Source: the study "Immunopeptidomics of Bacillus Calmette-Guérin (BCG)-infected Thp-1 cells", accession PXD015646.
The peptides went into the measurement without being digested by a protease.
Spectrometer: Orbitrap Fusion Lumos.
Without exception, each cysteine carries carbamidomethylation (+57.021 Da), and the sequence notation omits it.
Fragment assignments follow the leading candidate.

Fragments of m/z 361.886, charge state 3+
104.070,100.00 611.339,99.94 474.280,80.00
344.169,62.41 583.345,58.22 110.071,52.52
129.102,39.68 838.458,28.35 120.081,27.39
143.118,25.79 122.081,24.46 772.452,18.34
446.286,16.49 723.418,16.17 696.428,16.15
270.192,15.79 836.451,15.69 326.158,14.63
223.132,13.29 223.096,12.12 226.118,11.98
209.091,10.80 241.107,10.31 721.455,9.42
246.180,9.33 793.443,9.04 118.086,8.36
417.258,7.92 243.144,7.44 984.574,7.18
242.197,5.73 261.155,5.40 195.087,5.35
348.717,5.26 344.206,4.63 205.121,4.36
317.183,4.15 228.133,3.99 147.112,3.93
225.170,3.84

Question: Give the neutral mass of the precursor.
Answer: M = (m/z − 1.00728) × 3 = 1082.636 Da.

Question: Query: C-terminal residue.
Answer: Valine, V.

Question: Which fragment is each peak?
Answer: y1 = 118.086; y2 = 246.180; y6+++ = 223.132; b2 = 270.192; b3 = 417.258; b4 = 474.280; b5 = 611.339; b7 = 838.458; a2 = 242.197; a4 = 446.286; a5 = 583.345; Imm-H = 110.071; Imm-F = 120.081

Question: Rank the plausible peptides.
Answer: RLFGHLNKV [99%]